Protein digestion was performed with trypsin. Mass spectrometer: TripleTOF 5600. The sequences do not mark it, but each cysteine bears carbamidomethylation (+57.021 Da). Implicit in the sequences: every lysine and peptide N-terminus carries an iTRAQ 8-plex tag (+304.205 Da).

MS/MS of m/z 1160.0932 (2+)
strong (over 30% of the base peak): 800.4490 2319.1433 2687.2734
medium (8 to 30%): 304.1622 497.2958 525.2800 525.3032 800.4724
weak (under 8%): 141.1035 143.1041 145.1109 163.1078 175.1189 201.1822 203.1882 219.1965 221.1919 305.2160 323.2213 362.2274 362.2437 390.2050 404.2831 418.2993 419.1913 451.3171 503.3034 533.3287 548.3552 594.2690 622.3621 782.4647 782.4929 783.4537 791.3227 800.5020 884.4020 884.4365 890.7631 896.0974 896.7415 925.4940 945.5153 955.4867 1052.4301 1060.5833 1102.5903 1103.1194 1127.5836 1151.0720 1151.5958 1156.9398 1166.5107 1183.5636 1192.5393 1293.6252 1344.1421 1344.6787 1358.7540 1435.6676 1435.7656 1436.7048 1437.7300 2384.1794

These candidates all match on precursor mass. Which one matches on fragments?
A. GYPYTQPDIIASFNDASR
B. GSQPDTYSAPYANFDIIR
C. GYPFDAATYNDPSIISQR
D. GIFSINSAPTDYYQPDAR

C, which is GYPFDAATYNDPSIISQR.

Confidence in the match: firm, 99%
Assignments:
175.1189  y1
305.2160  whole tag
362.2274  b1
390.2050  y3
497.2958  a2
503.3034  y4
525.3032  b2
622.3621  b3
782.4647  y7-H2O
800.4724  y7
884.4365  b5
955.4867  b6
1127.5836  b8
1151.0720  precursor-H2O++
1293.6252  y11